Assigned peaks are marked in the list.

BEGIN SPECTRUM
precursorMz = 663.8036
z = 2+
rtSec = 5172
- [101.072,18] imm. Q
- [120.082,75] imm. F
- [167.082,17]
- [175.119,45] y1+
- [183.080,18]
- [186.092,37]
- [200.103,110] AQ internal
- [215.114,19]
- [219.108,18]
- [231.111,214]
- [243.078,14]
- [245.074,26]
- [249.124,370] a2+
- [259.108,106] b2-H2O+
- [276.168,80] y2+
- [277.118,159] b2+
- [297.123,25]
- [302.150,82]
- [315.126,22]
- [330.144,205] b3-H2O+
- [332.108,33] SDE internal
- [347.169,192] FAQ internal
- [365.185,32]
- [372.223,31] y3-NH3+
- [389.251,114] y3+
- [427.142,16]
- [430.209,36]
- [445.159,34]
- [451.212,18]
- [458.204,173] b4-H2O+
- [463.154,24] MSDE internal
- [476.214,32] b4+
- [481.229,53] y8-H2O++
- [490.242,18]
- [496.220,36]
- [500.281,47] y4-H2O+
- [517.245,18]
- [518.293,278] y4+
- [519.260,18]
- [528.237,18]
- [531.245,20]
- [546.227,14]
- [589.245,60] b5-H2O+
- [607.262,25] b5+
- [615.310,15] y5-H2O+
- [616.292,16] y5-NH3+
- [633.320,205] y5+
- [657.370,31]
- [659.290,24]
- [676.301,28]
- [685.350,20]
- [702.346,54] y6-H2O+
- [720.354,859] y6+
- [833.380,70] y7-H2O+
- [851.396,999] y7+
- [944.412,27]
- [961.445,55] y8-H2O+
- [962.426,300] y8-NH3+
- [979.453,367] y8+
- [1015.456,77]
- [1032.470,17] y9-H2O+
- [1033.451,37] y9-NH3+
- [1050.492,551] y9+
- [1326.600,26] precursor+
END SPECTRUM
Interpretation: EFAQMSDELTR
ID confidence: 85%
Alternative assignments: EFAQMSDEITR (15%)
Modified residues: none | Bonds covered: 9 of 10 | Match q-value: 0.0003 | Order not shown by the fragments: E1-F2

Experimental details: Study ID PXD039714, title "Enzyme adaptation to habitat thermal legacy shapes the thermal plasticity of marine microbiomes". Recorded for this sample: organism: marine sediment microbial community; material: marine sediment proteome. Protease: trypsin. Source instrument: TripleTOF 5600.